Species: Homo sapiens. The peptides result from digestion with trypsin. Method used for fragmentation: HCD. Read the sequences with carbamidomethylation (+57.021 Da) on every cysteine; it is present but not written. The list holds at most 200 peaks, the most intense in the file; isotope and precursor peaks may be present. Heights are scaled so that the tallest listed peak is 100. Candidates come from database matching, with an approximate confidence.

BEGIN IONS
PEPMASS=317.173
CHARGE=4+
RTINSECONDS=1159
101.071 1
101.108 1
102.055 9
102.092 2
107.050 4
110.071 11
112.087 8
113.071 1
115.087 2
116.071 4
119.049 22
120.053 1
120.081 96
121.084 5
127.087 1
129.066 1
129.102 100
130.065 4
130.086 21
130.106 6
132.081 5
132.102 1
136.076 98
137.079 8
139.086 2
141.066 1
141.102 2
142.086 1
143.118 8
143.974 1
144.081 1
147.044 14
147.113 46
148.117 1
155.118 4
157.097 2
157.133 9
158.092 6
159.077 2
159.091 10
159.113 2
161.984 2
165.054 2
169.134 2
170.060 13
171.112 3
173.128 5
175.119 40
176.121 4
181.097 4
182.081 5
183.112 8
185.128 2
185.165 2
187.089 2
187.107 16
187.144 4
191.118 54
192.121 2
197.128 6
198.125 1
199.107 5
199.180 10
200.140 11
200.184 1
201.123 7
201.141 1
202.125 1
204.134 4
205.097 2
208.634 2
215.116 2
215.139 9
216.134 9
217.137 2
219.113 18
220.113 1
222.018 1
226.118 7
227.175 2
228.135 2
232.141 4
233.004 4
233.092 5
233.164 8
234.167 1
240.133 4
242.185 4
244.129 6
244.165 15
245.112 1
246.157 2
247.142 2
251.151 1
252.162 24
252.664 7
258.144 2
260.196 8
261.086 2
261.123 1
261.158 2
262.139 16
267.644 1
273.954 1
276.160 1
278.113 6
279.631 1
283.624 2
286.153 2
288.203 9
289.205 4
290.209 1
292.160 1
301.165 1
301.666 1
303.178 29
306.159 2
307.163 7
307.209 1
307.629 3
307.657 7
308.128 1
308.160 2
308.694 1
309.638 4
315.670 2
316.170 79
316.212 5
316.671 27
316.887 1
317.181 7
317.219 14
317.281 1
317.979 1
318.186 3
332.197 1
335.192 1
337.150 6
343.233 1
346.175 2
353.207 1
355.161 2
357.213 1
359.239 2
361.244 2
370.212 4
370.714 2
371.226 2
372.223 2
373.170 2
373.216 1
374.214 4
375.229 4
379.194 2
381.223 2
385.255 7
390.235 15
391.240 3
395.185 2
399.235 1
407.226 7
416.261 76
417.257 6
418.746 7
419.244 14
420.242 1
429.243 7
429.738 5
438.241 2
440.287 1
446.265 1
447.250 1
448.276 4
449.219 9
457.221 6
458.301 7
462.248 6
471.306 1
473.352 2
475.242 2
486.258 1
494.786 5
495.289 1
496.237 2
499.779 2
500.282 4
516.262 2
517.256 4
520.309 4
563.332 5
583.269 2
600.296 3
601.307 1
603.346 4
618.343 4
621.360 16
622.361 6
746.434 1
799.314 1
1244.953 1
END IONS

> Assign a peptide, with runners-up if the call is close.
{"YNLEKDLKDK": "almost certain"}

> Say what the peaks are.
{"129.102": "y1-H2O", "136.076": "Imm-Y", "147.113": "y1", "252.162": "y4^2+", "130.086": "y1-NH3", "187.107": "y3-NH3^2+", "262.139": "y2", "390.235": "y3", "102.055": "Imm-E", "137.079": "Imm-Y isotope", "429.243": "y7-H2O^2+", "252.664": "y4^2+ isotope", "278.113": "b2", "130.106": "y1-H2O isotope", "244.129": "y2-H2O", "494.786": "y8^2+", "618.343": "y5", "391.240": "y3 isotope", "372.223": "y3-H2O", "438.241": "y7^2+", "355.161": "int EKD-H2O", "373.170": "int EKD", "371.226": "int LEK", "261.086": "b2-NH3", "357.213": "int KDL", "495.289": "y8^2+ isotope", "486.258": "int LEKD", "101.108": "Imm-K", "746.434": "y6", "245.112": "y2-NH3", "301.165": "y5-NH3^2+", "148.117": "y1 isotope"}

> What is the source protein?
Tektin-1 (TEKT1, Q969V4), residues 169 to 178.

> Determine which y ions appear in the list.
y1, y2, y3, y4, y5, y6, y7 and y8.